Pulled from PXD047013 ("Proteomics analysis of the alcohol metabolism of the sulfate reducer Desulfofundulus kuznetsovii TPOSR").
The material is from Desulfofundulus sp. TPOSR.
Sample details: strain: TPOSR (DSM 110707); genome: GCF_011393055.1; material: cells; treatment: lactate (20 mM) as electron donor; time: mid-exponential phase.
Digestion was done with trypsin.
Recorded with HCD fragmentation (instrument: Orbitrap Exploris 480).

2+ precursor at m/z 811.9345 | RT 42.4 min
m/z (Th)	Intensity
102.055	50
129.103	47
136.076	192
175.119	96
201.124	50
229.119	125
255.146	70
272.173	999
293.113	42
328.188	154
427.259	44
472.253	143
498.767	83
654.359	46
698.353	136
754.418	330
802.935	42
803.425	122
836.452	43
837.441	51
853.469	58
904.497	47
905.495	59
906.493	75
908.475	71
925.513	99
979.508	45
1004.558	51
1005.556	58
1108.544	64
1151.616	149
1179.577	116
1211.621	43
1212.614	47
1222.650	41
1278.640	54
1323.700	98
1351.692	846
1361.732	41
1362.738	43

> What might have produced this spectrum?
1) DLVVAEAARPEAEPR (0.99)

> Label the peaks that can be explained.
y1 +R = 175.119; y2 +P = 272.173; y4 +AE = 472.253; y6 +PE = 698.353; y9^2 +AAR = 498.767; y14^2 = 754.418; b2 +DL = 229.119; b3 +V = 328.188; b4 +V = 427.259; b9 = 925.513; b11 +PE = 1151.616; b12 +A = 1222.650; b13 +E = 1351.692; y2-NH3 = 255.146; y9-NH3 = 979.508; y10-NH3 = 1108.544; y11-NH3 = 1179.577; y12-NH3 = 1278.640; b10-H2O = 1004.558; a2 = 201.124; a13 = 1323.700; prec-H2O^2 = 802.935; prec-NH3^2 = 803.425; immonium E = 102.055; b10-H2O isotope = 1005.556

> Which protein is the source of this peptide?
Phosphoglycerate kinase (pgk, A0A1M6C497, Desulfofundulus thermosubterraneus), residues 265 to 279.